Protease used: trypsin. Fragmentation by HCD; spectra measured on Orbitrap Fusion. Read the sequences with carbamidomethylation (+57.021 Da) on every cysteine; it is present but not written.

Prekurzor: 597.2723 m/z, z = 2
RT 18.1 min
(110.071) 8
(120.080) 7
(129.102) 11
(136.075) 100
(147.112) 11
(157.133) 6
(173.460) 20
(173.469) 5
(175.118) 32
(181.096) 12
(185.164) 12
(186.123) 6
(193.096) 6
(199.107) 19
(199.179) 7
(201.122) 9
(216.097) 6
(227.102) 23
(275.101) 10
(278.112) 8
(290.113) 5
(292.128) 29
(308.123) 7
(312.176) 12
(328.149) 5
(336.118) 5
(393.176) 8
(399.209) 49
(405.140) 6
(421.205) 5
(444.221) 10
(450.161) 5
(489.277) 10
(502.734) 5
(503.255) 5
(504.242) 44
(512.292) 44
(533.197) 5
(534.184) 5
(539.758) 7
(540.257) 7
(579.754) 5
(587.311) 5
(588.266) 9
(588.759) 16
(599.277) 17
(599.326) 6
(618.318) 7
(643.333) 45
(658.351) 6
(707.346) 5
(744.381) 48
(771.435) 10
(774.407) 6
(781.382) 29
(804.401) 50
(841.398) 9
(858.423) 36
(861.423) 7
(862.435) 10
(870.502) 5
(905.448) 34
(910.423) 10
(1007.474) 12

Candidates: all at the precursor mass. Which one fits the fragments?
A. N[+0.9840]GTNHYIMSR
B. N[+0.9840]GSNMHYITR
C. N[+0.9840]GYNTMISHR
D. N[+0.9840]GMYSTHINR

N[+0.9840]GYNTMISHR, listed as C. Series b and y, matched ions: 2 for A, 2 for B, 10 for C and 2 for D.

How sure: 0.99
Explained peaks: y1 175.118 | y2 312.176 | y3 399.209 | y4 512.292 | y5 643.333 | y6 744.381 | y7 858.423 | y9++ 539.758 | b3 336.118 | b4 450.161 | y7-NH3 841.398 | y7-NH3++ 421.205 | y8-NH3++ 502.734 | b5-H2O 533.197 | b5-NH3 534.184 | a3 308.123 | parent-H2O++ 588.266 | parent-NH3++ 588.759 | IS internal 201.122 | NT internal 216.097 | YN internal 278.112 | immonium H 110.071 | immonium Y 136.075 | y9++ isotope 540.257